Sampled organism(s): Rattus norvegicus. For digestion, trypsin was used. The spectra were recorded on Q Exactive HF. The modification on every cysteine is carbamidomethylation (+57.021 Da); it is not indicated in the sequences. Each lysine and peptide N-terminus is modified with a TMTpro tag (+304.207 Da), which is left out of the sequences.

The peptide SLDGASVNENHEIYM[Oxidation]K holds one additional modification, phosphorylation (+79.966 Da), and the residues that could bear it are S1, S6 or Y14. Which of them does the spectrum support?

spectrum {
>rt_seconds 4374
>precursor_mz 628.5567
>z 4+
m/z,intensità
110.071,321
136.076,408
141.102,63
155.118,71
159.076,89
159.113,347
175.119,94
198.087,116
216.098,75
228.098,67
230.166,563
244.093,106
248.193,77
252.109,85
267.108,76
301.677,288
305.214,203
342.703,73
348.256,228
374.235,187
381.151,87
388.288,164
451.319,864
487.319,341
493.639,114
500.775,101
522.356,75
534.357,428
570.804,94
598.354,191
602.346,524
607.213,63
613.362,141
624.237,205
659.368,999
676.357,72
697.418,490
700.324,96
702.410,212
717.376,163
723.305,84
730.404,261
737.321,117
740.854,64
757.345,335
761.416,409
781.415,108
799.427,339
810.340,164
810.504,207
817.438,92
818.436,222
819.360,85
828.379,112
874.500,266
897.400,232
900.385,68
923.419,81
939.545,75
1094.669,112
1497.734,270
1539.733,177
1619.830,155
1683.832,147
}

b4 at 757.345, b5 at 828.379 and y11 at 1683.832 can be matched with the modification on S1, but not with it on S6. Compatible with b4 at 757.345, y3 at 761.416 and y9 at 1497.734: S1. Not compatible: Y14. The location is S1: S[Phospho]LDGASVNENHEIYM[Oxidation]K.

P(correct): 0.99
Assigned peaks: b4-H3PO4 659.368 | y1 451.319 | b3-H3PO4 602.346 | y3-CH4SO 697.418 | y2-CH4SO 534.357 | y3 761.416 | imm(Y) 136.076 | b2-H3PO4 487.319 | b4 757.345 | imm(H) 110.071 | y9 1497.734 | y4 874.500 | b5-H3PO4 730.404 | b6-H2O 897.400 | y4-CH4SO 810.504 | intact tag 305.214 | y2 598.354 | b12-H3PO4 1539.733 | y11-CH4SO 1619.830 | y11 1683.832 | internal GAS-H2O 198.087 | b5 828.379 | internal NE 244.093 | b3 700.324 | y6++ 570.804 | b6-H3PO4 817.438 | internal AS 159.076 | internal ENH 381.151 | internal NH 252.109 | b12++ 819.360 | internal HE 267.108 | internal GAS 216.098 | y5-CH4SO 939.545 | y9-NH3++ 740.854